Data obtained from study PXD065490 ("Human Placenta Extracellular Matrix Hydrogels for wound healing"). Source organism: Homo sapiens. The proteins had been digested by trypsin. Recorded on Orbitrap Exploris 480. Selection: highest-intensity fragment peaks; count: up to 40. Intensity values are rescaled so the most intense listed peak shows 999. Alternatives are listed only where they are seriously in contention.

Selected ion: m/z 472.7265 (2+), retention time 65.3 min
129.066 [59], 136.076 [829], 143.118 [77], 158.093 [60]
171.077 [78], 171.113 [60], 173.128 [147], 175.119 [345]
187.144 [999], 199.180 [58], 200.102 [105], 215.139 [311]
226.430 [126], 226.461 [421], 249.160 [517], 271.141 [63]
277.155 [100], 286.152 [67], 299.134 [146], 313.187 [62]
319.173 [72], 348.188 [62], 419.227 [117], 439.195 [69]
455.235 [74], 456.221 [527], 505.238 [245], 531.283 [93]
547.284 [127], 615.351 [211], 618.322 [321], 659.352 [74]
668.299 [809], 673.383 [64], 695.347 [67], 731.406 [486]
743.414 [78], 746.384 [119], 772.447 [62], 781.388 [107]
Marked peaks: {"imm. Y": 136.076, "y1-NH3": 158.093, "y1": 175.119, "a2": 249.160, "b2": 277.155, "y3": 319.173, "y5": 505.238, "y6": 668.299, "y7": 781.388}
Likeliest peptide: YIYGEGSR
Confidence: 0.99
Competing matches: n/a
Mods: none | Calculated mass: 943.4399 Da | Cleavages seen: 5 of 7 | Protein match: 3 beta-hydroxysteroid dehydrogenase/Delta 5-->4-isomerase type 1 (HSD3B1, P14060) | Protein positions: 189-196 | Measured neutral mass: 943.438 Da | Residues the ladder does not order: G4-E5, G6-S7